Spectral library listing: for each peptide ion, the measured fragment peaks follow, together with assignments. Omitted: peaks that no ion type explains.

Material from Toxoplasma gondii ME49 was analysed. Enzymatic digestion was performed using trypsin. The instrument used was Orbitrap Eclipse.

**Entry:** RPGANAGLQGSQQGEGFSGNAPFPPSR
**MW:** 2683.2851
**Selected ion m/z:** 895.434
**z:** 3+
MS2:
456.258 <100%> y(4)
1233.606 <63%> y(12)
700.381 <62%> y(6)
1029.516 <53%> y(10)
865.467 <46%> b(9)
1419.673 <45%> y(14)
737.408 <33%> b(8)
942.482 <31%> y(9)
1137.581 <27%> b(12)
1009.522 <26%> b(11)
709.415 <25%> a(8)
624.320 <24%> b(7)
439.231 <21%> y(4)-17
922.487 <20%> b(10)
175.119 <19%> y(1)
1362.649 <19%> y(13)
1109.579 <18%> a(12)
1176.592 <18%> y(11)
1265.639 <17%> b(13)
1451.698 <15%> b(15)
771.413 <15%> y(7)
981.523 <14%> a(11)
837.471 <14%> a(9)
359.204 <13%> y(3)
496.259 <12%> b(5)
120.080 <11%> imm(F)
1547.734 <11%> y(15)
1322.657 <11%> b(14)
216.097 <10%> internal SQ
991.510 <10%> b(11)-18
1237.647 <9%> a(13)
885.455 <9%> y(8)
992.961 <9%> b(21)^2+
633.319 <8%> b(13)^2+
661.834 <8%> b(14)^2+
254.162 <8%> b(2)
603.330 <8%> y(5)
1423.717 <7%> a(15)
1402.627 <7%> y(14)-17
461.745 <7%> b(10)^2+
186.087 <7%> internal AN
1248.624 <6%> b(13)-17
1508.734 <6%> b(16)
273.119 <6%> internal QGS
1530.702 <6%> y(15)-17
438.244 <6%> y(4)-18
245.126 <6%> y(2)-17
433.240 <5%> b(9)^2+
299.170 <5%> internal GLQ
567.299 <5%> b(6)
Conf.: very high, 99%